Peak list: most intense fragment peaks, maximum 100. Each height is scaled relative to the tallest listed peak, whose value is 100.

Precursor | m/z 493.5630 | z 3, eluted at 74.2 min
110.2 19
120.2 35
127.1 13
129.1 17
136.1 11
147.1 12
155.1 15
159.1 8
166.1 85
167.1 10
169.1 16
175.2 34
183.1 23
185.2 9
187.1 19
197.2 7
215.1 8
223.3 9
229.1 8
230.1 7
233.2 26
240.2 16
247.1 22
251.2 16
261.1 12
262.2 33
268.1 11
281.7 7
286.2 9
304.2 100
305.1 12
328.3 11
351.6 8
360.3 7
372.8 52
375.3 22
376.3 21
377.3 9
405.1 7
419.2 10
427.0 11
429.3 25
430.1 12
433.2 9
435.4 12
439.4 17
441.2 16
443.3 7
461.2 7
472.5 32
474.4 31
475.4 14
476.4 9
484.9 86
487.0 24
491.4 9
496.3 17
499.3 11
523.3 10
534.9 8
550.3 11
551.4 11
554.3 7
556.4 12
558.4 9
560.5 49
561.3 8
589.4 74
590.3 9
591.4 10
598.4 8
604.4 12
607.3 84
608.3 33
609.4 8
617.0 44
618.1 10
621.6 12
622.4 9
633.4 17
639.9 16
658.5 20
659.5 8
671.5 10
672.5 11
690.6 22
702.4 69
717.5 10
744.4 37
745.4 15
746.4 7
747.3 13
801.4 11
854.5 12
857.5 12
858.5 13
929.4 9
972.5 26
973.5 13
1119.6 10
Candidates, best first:
1. VM[Oxidation]LFDLHGMDER: confident
Elemental formula: C63H99N17O20S2; Calculated mass: 1477.6694 Da; Precursor mass error: -1.5 ppm; Bonds covered: 11 of 11; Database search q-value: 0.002; Neutral mass: 1477.667 Da; Cleavage: one end was not made by the enzyme
Labelled peaks:
304.2,y2+
607.3,y5+
372.8,y6++
560.5,y9++
617.0,y10++
744.4,y6+
120.2,Imm-F
175.2,y1+
608.3,y5+ isotope
972.5,y8+
429.3,y7++
247.1,b2+
690.6,y11++
110.2,Imm-H
745.4,y6+ isotope
973.5,y8+ isotope
550.3,y4+
419.2,y3+
286.2,y2-H2O+
929.4,b8+
229.1,b2-H2O+
360.3,b3+

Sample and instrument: Protein digestion was performed with trypsin. Peptides were fragmented with HCD and the spectra were recorded on Orbitrap Fusion. Fragment m/z values are accurate only to about 0.5.